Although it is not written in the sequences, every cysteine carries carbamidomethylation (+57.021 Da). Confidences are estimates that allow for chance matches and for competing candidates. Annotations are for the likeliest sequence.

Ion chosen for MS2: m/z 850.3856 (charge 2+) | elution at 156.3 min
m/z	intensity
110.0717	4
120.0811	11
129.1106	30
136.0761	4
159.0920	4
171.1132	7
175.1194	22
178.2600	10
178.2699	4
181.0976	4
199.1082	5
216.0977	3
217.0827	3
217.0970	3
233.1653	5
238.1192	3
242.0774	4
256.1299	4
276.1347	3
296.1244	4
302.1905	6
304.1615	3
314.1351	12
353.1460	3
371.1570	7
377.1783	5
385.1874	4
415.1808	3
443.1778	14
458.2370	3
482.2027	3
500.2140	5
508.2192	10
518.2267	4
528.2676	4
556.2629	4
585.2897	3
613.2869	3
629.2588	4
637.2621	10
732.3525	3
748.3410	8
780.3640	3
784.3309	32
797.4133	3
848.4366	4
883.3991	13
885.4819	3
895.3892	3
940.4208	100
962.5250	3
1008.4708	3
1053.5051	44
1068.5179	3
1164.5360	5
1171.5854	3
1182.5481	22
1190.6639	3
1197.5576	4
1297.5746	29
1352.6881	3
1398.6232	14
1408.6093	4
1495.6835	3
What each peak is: 175.1194 [y1], 377.1783 [y3], 508.2192 [y4], 637.2621 [y5], 784.3309 [y6], 883.3991 [y7], 940.4208 [y8], 1053.5051 [y9], 1182.5481 [y10], 1297.5746 [y11], 1398.6232 [y12], 1495.6835 [y13], 748.3410 [y13 2+], 518.2267 [b5], 1164.5360 [y10-H2O], 385.1874 [b4-H2O], 500.2140 [b5-H2O], 629.2588 [b6-H2O], 171.1132 [int IG], 181.0976 [int PT-H2O], 199.1082 [int PT], 217.0827 [int TD], 238.1192 [int GPT-H2O], 256.1299 [int GPT], 296.1244 [int PTD-H2O], 314.1351 [int PTD], 371.1570 [int GPTD], 415.1808 [int DEIG], 443.1778 [int PTDE], 556.2629 [int PTDEI], 613.2869 [int PTDEIG], 120.0811 [Imm-F]
Best match: FGPTDEIGVFEMSDR
Match confidence: 0.99
Modified residues: none
Formula: C74H110N18O26S
Error: +0.4 ppm
Backbone bonds with an ion: 12 of 14
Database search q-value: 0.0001
Protein: DNA repair protein RadA (radA, Q2KAA3)

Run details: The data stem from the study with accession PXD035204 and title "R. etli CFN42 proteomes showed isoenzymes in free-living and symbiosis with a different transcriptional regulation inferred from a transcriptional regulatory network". The sample was obtained from Rhizobium etli CFN 42. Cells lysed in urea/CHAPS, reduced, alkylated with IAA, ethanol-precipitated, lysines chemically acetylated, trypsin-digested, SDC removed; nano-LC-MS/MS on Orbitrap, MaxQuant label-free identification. Conditions of this sample: strain: CFN42; material: free-living cells; setting: free-living culture; time: 6 h growth; medium: minimal medium with ammonium chloride and succinate. Protease: trypsin. Setup: LTQ, HCD.